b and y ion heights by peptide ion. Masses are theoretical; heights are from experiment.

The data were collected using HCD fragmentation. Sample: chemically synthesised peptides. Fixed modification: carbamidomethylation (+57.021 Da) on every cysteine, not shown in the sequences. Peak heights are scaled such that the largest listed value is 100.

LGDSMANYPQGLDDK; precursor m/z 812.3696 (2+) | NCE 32
772.384;100 = y7
1120.527;33 = y10
1049.490;31 = y9
935.447;25 = y8
547.272;25 = y5
286.140;17 = b3
377.167;15 = y3
262.140;14 = y2
373.172;14 = b4
1251.567;13 = y11
626.287;11 = y11++
675.331;11 = y6
147.113;11 = y1
171.113;8 = b2
1338.599;5 = y12
490.251;5 = y4
575.249;4 = b6
1510.648;4 = y14
852.356;4 = b8

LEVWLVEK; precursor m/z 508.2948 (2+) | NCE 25
773.456;100 = y6
243.134;90 = b2
674.387;40 = y5
902.498;23 = y7
488.308;12 = y4
342.202;10 = b3
375.224;9 = y3
387.231;9 = y6++
276.155;6 = y2
528.282;5 = b4
147.113;4 = y1
641.366;2 = b5
337.697;1 = y5++
740.434;1 = b6
451.753;1 = y7++
869.477;1 = b7

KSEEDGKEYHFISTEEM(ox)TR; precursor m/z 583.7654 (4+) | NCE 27
869.367;100 = y7
602.267;83 = b10++
675.802;63 = b11++
581.938;62 = y14+++
450.870;49 = b11+++
552.245;47 = y4
589.246;44 = b5
681.287;36 = y5
488.565;33 = b12+++
735.320;32 = y18+++
782.335;26 = y6
401.847;20 = b10+++
732.344;18 = b12++
517.576;17 = b13+++
982.451;17 = y8
594.272;17 = b15+++
423.202;16 = y3
775.860;11 = b13++
212.105;11 = y3++
391.671;9 = y6++
276.167;9 = y2
715.324;8 = y11++
779.846;8 = y12++
565.263;8 = y9++
890.905;8 = b15++
663.295;6 = y16+++
435.187;5 = y7++
175.119;5 = y1
276.626;4 = y4++
491.729;4 = y8++
620.281;4 = y15+++
826.384;4 = b14++
774.363;4 = b7
452.206;3 = b8++

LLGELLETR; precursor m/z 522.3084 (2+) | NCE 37
817.441;100 = y7
175.119;47 = y1
227.175;24 = b2
276.167;22 = y2
631.377;21 = y5
930.525;20 = y8
405.209;17 = y3
518.293;14 = y4
284.197;9 = b3
413.239;9 = b4

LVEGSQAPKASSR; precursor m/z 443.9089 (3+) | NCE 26
559.283;100 = y11++
494.762;20 = y10++
608.818;19 = y12++
213.160;13 = b2
645.368;8 = y6
466.251;3 = y9++
716.405;2 = y7
420.220;2 = y4
422.735;1 = y8++
175.119;1 = y1
342.202;1 = b3